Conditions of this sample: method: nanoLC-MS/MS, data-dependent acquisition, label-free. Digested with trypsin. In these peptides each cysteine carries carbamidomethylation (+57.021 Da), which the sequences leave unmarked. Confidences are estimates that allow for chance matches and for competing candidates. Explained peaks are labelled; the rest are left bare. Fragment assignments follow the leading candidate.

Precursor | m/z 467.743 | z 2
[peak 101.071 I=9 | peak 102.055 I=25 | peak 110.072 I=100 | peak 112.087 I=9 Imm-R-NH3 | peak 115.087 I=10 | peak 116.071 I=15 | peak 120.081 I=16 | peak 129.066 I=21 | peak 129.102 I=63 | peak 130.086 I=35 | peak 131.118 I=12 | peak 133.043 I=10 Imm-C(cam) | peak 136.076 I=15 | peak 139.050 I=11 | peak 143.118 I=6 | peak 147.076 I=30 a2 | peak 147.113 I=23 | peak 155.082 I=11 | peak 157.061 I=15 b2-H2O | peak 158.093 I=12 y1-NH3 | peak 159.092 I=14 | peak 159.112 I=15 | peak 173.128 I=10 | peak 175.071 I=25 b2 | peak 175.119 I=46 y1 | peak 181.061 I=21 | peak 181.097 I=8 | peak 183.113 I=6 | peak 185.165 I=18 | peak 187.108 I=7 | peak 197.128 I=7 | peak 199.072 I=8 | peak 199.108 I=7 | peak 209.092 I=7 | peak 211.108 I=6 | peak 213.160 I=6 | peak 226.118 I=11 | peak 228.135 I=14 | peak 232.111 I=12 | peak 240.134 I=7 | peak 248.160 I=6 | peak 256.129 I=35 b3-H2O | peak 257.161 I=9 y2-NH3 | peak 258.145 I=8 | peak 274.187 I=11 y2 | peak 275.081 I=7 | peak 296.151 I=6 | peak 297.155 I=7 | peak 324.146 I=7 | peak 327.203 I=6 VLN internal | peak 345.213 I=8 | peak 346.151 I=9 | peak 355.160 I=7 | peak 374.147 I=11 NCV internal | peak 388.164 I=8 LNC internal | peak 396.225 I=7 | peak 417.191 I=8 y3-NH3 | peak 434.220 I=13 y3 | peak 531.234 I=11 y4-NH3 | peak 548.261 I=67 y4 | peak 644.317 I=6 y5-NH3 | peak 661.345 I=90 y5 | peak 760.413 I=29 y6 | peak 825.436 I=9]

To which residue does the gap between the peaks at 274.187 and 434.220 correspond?
The peaks are 160.033 apart, matching cysteine (C) with carbamidomethylation with residue mass 160.031.

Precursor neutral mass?
933.471 Da; that is (m/z − 1.00728) times 2.

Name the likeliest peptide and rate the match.
SSVLNCVR
Conf.: near certain

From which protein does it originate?
Apolipoprotein B-100 (Apob, Q7TMA5), residues 496 to 503.

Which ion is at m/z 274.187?
The signal at m/z 274.187 corresponds to y2, namely the last 2 residues (VR), charge 1+.

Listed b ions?
b2.

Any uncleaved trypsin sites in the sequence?
There are none.